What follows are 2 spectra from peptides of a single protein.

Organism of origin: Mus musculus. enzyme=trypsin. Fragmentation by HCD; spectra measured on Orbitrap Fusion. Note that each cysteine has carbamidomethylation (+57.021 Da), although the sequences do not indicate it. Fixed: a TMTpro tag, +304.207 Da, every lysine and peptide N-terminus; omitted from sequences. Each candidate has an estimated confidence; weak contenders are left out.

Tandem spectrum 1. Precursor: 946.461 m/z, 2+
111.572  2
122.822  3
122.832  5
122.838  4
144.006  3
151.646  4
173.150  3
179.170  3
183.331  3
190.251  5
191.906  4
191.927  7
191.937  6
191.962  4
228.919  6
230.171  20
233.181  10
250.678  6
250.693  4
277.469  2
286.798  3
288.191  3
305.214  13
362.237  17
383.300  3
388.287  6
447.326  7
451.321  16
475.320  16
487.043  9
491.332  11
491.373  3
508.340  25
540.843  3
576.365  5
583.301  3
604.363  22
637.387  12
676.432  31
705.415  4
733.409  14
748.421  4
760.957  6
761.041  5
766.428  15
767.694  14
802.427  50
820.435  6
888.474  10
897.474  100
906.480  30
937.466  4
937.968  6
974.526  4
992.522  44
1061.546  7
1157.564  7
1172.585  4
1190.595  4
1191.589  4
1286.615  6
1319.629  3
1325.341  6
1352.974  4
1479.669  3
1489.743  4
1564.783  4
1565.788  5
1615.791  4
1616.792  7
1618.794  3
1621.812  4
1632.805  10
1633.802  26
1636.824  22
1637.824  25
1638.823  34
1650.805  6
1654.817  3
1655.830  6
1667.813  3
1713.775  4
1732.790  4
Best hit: GLEES[Phospho]PEEEGK
Reliability: 0.99
Also possible: -
Assignments: 451.321: y1, 508.340: y2, 637.387: y3, 766.428: y4, 992.522: y6, 362.237: b1, 475.320: b2, 604.363: b3, 733.409: b4, 748.421: y4-18, 1061.546: y7-98, 1190.595: y8-98, 1319.629: y9-98, 802.427: b5-98, 1157.564: b8-98, 1286.615: b9-98, 447.326: a2, 576.365: a3, 705.415: a4, 897.474: p-98(2+), 937.466: p-18(2+), 305.214: intact tag, 937.968: p-18(2+) M+1, 1191.589: y8-98 M+1

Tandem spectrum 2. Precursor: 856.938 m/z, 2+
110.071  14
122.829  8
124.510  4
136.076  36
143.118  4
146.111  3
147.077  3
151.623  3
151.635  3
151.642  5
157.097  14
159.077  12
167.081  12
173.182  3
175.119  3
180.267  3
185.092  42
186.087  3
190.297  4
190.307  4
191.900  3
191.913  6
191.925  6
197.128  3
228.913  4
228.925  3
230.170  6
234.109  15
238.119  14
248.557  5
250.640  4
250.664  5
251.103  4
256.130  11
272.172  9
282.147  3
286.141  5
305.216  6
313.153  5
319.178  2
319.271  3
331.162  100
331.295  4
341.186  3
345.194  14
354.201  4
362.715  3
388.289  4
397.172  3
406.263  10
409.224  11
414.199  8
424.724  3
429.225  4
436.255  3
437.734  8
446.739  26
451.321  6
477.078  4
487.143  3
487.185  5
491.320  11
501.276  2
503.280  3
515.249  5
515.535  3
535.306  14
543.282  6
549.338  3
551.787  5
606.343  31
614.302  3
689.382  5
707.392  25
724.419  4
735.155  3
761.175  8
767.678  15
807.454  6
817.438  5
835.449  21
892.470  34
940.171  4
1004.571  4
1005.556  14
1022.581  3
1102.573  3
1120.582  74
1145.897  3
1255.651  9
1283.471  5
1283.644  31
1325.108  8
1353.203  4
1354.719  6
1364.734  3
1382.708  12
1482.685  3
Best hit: TEATQGLDYVPSAG
Reliability: 0.99
Also possible: -
Assignments: 147.077: y2, 234.109: y3, 331.162: y4, 406.263: b1, 535.306: b2, 606.343: b3, 707.392: b4, 835.449: b5, 892.470: b6, 1005.556: b7, 1120.582: b8, 1283.644: b9, 1382.708: b10, 313.153: y4-18, 689.382: b4-18, 817.438: b5-18, 1102.573: b8-18, 807.454: a5, 1255.651: a9, 1354.719: a10, 157.097: int. PS-28, 159.077: int. SA, 167.081: int. PS-18, 185.092: int. PS, 186.087: int. QG, 197.128: int. VP, 238.119: int. PSA-18, 256.130: int. PSA, 286.141: int. GLD, 414.199: int. QGLD, 136.076: immonium Y, 305.216: intact tag

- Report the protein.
  Microtubule-associated protein 1A (Map1a, Q9QYR6).